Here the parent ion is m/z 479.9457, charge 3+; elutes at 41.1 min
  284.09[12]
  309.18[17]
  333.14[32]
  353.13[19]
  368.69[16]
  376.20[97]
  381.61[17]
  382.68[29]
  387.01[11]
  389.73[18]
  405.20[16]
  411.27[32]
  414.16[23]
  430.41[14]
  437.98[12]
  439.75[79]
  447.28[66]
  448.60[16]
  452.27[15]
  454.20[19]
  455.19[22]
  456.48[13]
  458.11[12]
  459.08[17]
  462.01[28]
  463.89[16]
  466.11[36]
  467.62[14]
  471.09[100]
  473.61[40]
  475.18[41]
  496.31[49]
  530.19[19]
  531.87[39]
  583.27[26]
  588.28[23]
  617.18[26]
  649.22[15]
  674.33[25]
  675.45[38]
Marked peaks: y1 376.20; b6++ 439.75; y2 447.28; b7++ 496.31; b8++ 531.87; b5++ or y6++ 411.27; b4++ 382.68; b3 617.18; y5 674.33; b2 454.20; y4++ or b3++ 309.18
Putative IDs:
1) [TMT6plex]-SHYFGGLAK[TMT6plex] 0.99
Formula: C62[13C]8H106N14[15N]2O16 | Calculated monoisotopic mass: 1436.8182 Da | Error: -2.0 ppm | Explained intensity: 41% | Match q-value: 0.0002 | Measured neutral mass: 1436.815 Da | Residues whose order the peaks leave open: S1-H2

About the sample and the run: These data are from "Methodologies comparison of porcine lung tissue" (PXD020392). Material from Sus scrofa domesticus was analysed. Sample details: material: lung tissue; tmt mix: control and hydrogen sulfide inhalation lung samples; fraction: fraction 4. The protease here was trypsin. For these measurements the instrument was Orbitrap Fusion Lumos and fragmentation was done by CID. Fragments were measured at unit resolution, so match them within 0.5 m/z.